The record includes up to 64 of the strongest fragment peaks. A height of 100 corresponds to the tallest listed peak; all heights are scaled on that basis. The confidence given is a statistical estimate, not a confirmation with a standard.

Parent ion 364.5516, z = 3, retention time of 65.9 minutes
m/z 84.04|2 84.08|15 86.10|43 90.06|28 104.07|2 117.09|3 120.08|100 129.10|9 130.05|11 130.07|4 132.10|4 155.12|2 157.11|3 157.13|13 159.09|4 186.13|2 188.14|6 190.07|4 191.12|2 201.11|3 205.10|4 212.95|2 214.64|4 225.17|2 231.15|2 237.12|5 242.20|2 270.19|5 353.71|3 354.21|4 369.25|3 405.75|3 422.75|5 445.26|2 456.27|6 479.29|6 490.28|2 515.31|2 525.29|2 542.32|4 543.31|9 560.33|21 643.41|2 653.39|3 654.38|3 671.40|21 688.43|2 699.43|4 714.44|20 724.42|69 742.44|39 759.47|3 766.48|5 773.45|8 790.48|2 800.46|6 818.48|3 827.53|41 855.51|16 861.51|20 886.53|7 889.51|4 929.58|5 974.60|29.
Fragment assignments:
90.06 y1
237.12 y2
270.19 b2
456.27 b3
543.31 b4
671.40 b5
742.44 b6
525.29 b4-H2O
653.39 b5-H2O
654.38 b5-NH3
724.42 b6-H2O
242.20 a2
515.31 a4
643.41 a5
714.44 a6
84.08 immonium K-NH3
86.10 immonium L/I
120.08 immonium F
159.09 immonium W
First choice: RLWSKAIFA, firm
Formula: C53H82N14O11
Theoretical neutral mass: 1090.6287 Da
Precursor error: +3.9 ppm
From protein: Large ribosomal subunit protein eL33 (RPL35A, P18077)
Position in protein: 4-12
Species: Homo sapiens
Precursor neutral mass: 1090.633 Da
Residues whose order the peaks leave open: R1-L2

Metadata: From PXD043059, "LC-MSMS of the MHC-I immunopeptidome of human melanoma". Source organism: Homo sapiens. Recorded for this sample: extract: MHC class I immunoprecipitated peptides. The peptides were measured without protease digestion. For these measurements the instrument was orbitrap.